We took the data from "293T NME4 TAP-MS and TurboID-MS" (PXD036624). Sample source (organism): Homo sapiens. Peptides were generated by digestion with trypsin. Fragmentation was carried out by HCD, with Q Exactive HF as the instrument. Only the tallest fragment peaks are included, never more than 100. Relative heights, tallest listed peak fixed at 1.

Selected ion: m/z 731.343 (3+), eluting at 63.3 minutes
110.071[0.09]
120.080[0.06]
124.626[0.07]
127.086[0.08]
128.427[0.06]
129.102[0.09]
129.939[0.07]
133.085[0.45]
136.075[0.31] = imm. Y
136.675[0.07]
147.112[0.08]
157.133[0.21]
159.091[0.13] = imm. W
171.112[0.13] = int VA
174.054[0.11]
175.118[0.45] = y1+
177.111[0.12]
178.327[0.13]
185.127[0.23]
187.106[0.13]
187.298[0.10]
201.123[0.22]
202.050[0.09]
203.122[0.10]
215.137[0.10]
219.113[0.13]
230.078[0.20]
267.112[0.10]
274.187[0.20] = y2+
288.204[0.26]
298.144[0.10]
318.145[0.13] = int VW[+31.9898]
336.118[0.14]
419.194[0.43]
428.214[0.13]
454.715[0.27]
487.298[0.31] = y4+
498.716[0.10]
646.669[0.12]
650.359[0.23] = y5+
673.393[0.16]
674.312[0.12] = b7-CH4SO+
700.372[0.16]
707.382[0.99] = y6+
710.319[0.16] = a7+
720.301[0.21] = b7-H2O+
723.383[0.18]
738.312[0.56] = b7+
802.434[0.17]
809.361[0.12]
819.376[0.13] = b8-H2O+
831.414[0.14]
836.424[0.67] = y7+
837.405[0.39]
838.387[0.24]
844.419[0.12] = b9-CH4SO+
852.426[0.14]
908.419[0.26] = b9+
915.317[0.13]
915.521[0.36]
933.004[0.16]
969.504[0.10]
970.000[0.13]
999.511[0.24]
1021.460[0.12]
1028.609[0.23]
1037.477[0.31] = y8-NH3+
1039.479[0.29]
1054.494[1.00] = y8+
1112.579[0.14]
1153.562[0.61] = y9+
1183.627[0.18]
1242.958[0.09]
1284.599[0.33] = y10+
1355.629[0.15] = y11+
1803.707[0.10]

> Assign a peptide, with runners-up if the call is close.
1. YM[+15.9949]SSGPVVAMVW[+31.9898]EGYNVVR, probability 85%

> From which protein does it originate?
Nucleoside diphosphate kinase, mitochondrial (NME4, O00746), residues 100 to 118.

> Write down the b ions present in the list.
b7 and b9.

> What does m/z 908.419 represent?
The identity of the m/z 908.419 peak is b9+: the first 9 residues (YMSSGPVVA), charge 1+.

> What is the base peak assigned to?
Ion y8+ is the peak at m/z 1054.494: the last 8 residues (WEGYNVVR), charge 1+.